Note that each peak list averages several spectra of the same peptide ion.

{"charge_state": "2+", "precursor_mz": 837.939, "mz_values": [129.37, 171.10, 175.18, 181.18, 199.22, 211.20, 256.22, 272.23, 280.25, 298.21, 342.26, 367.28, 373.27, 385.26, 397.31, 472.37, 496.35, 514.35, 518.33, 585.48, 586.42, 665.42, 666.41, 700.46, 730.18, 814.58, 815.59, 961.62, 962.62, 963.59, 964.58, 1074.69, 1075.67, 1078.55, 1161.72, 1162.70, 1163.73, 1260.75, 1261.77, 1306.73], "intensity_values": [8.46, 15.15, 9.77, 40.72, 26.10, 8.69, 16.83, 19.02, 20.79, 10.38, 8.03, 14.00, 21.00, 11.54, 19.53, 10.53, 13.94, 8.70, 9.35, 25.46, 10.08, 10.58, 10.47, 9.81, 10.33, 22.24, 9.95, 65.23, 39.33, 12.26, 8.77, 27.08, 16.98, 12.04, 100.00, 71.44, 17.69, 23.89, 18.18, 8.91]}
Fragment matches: 175.18 (y1+) | 272.23 (y2+) | 373.27 (y3+) | 472.37 (y4+) | 585.48 (y5+) | 700.46 (y6+) | 814.58 (y7+) | 961.62 (y8+) | 1074.69 (y9+) | 1161.72 (y10+) | 1260.75 (y11+) | 730.18 (y13++) | 514.35 (b5+) | 199.22 (b2-H2O+) | 397.31 (b4-H2O+) | 496.35 (b5-H2O+) | 586.42 (y5+ 13C) | 815.59 (y7+ 13C) | 962.62 (y8+ 13C) | 1075.67 (y9+ 13C) | 1162.70 (y10+ 13C) | 1261.77 (y11+ 13C)
Proposed peptide: TDPTVSIFNDIVTPR 99%
Modifications: none; Calculated mass: 1673.8625 Da; Explained intensity: 70%; Bonds covered: 12 of 14; Order not fixed by the main ion series: T1-D2, P3-T4

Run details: The specimen is from Zea mays. Fragmentation = HCD. Fragments were measured at unit resolution, so match them within 0.5 m/z.